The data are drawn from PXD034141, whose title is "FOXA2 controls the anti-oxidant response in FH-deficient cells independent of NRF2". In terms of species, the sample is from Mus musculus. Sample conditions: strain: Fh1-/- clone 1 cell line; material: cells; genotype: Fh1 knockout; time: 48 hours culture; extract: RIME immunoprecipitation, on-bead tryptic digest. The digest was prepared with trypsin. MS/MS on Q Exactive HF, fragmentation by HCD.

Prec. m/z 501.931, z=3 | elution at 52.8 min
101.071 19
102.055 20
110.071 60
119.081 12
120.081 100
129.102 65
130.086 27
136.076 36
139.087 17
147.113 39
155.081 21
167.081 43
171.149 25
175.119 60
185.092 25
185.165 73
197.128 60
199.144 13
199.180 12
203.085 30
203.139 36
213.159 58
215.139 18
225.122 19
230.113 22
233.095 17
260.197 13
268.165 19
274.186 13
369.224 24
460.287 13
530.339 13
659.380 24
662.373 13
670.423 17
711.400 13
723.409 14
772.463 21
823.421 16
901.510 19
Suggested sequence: EMLTQELENLKR
Probability: 0.90
Modified residues: none
Formula: C63H110N18O22S
Backbone bonds with an ion: 5 of 11
Protein: Pericentrin (Pcnt, P48725)
Species: Mus musculus
Measured neutral mass: 1502.771 Da
Identified fragments: 101.071 [Imm-Q], 102.055 [a1], 175.119 [y1], 233.095 [a2], 530.339 [y4], 659.380 [y5], 772.463 [y6], 901.510 [y7]